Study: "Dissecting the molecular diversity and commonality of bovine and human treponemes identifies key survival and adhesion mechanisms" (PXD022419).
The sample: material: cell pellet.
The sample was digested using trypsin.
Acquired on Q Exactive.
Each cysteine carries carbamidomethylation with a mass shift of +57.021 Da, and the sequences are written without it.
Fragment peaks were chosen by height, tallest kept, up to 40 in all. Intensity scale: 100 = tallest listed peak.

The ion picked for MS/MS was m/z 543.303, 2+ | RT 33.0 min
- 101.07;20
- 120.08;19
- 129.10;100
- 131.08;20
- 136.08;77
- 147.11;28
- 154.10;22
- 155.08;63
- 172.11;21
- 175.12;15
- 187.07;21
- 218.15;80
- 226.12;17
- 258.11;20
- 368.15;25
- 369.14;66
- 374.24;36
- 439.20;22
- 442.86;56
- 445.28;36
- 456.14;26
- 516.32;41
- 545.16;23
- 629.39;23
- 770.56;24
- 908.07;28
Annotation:
a1 101.07
y1-H2O 129.10
y1 147.11
a2 172.11
int AD 187.07
y2 218.15
int AAD 258.11
b4-H2O 368.15
b4-NH3 369.14
y4 374.24
b5-H2O 439.20
y5 445.28
y6 516.32
Possible peptides:
- QAADALAAGVAK (prob. 99%)
Modified residues: none
Chemical formula: C46H80N14O16
Calculated monoisotopic mass: 1084.5877 Da
Matched intensity: 56%
Bond coverage: 5 of 11
Precursor neutral mass: 1084.591 Da
Residues the ladder does not order: Q1-L6, G9-V10